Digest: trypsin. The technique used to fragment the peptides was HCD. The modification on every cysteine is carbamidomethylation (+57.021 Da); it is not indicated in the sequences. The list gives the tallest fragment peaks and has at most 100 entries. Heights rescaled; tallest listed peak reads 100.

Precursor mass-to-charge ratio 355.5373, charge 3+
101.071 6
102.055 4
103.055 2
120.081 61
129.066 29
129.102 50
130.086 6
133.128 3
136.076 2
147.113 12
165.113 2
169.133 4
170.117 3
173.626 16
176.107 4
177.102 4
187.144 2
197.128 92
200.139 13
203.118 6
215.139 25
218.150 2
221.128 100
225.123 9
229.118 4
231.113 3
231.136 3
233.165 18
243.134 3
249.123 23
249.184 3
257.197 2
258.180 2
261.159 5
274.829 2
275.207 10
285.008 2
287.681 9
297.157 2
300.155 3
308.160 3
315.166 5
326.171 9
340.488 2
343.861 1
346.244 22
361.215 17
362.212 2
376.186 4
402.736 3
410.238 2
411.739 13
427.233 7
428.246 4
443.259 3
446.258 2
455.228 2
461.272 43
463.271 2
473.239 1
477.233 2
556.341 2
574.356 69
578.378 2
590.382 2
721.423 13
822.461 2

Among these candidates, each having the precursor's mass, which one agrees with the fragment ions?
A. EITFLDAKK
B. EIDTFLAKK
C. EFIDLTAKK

Option A. Series b and y, matched ions: 12 for A, 7 for B and 4 for C.

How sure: 99%
Labelled peaks: y1 +K (147.113) | y2 +K (275.207) | y3 +A (346.244) | y3^2 (173.626) | y4 +D (461.272) | y4^2 (231.136) | y5 +L (574.356) | y5^2 (287.681) | y6 +F (721.423) | y6^2 (361.215) | y7^2 +T (411.739) | y7^3 (274.829) | b2 +EI (243.134) | y1-H2O (129.102) | y1-NH3 (130.086) | y2-H2O (257.197) | y2-NH3 (258.180) | y3-NH3^2 (165.113) | y4-H2O (443.259) | y5-H2O (556.341) | y7-H2O^2 (402.736) | b2-H2O (225.123) | b3-H2O (326.171) | b4-H2O (473.239) | a1 (102.055) | a2 (215.139) | internal AK (200.139) | internal TF-CO (221.128) | internal LD (229.118) | internal TF-H2O (231.113) | internal FL-CO (233.165) | internal TF (249.123) | internal FL (261.159) | internal LDA (300.155) | internal DAK (315.166) | internal FLD (376.186) | internal LDAK (428.246) | internal TFLD (477.233) | immonium F (120.081)